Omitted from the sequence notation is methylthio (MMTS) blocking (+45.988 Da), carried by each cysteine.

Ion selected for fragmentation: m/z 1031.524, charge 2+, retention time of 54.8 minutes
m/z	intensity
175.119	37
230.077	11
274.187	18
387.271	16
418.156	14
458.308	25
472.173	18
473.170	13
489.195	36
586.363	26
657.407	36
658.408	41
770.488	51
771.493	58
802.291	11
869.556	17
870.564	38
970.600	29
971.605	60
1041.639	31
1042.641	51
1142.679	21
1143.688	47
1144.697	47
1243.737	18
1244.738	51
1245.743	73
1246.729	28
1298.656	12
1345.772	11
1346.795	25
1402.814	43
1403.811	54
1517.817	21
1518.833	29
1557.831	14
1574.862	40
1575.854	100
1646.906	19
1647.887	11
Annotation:
175.119,y(1)
274.187,y(2)
387.271,y(3)
458.308,y(4)
586.363,y(5)
657.407,y(6)
770.488,y(7)
869.556,y(8)
970.600,y(9)
1041.639,y(10)
1142.679,y(11)
1243.737,y(12)
418.156,b(4)
489.195,b(5)
802.291,b(9)-NH3
230.077,internal-GDG
Potential peptides: {"TSDNAGDGTTTATVLAQAIVR": "99%"}
PTMs: none | Chemical formula: C84H144N26O34 | Matched intensity: 30% | Cleavages seen: 14 of 20 | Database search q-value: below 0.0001 | Stretches of unproven order: T1-N4, G6-T9

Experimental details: The protease used was trypsin. The peptides were measured on Q Exactive.